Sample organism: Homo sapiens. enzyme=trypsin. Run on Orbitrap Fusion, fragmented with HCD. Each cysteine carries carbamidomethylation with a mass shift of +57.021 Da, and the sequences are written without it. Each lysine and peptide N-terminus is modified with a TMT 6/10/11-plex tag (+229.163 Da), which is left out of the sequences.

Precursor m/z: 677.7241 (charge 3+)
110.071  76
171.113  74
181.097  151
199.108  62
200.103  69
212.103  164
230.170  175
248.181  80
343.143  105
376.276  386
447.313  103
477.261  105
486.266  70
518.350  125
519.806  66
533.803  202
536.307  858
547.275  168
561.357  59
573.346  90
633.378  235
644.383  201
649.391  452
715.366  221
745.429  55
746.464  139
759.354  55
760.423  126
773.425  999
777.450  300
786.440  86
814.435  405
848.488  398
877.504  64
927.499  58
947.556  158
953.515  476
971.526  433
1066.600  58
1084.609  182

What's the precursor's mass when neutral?
2030.150 Da, the result of (m/z minus 1.00728) times 3.

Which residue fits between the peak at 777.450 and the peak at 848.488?
The two peaks differ by 71.038; this matches alanine (A), residue mass 71.037.

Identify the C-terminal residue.
Lysine, written K.

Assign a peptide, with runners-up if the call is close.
{"ELTAEPTIVAQLCK": "99%"}

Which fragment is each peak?
376.276 -> y1+, 536.307 -> y2+, 649.391 -> y3+, 777.450 -> y4+, 848.488 -> y5+, 947.556 -> y6+, 573.346 -> b3+, 644.383 -> b4+, 773.425 -> b5+, 971.526 -> b7+, 1084.609 -> b8+, 760.423 -> y4-NH3+, 953.515 -> b7-H2O+, 1066.600 -> b8-H2O+, 745.429 -> a5+, 171.113 -> int VA, 181.097 -> int PT-H2O, 199.108 -> int PT, 200.103 -> int AQ, 230.170 -> cleaved tag

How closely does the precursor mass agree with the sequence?
Using the theoretical m/z of 677.7235, one obtains an error of +0.8 ppm.

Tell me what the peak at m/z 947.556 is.
You are looking at y6+ at m/z 947.556, which corresponds to the last 6 residues (VAQLCK), charge 1+.

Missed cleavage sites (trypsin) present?
Zero.

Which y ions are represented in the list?
y1, y2, y3, y4, y5 and y6.